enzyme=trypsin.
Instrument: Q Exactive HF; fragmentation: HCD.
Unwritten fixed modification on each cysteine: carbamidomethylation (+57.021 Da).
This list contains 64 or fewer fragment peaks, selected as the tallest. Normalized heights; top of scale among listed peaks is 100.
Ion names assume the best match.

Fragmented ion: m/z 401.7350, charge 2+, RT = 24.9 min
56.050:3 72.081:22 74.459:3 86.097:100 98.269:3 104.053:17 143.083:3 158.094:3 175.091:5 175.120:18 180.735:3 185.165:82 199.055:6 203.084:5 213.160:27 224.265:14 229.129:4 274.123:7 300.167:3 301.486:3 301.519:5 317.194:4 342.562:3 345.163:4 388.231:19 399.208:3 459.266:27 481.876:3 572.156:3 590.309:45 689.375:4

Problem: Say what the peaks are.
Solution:
Imm-V	72.081
Imm-L/I	86.097
Imm-M	104.053
AA internal	143.083
y1-NH3	158.094
MA-CO internal	175.091
y1	175.120
a2	185.165
MA internal	203.084
b2	213.160
y2-NH3	229.129
MAA internal	274.123
y3-NH3	300.167
y3	317.194
y4	388.231
y5	459.266
y6	590.309
y7	689.375

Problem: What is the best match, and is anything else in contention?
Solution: IVMAAAAR
Assignment confidence: 99%
Lower-ranked matches: nothing close

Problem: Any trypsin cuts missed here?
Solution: None present.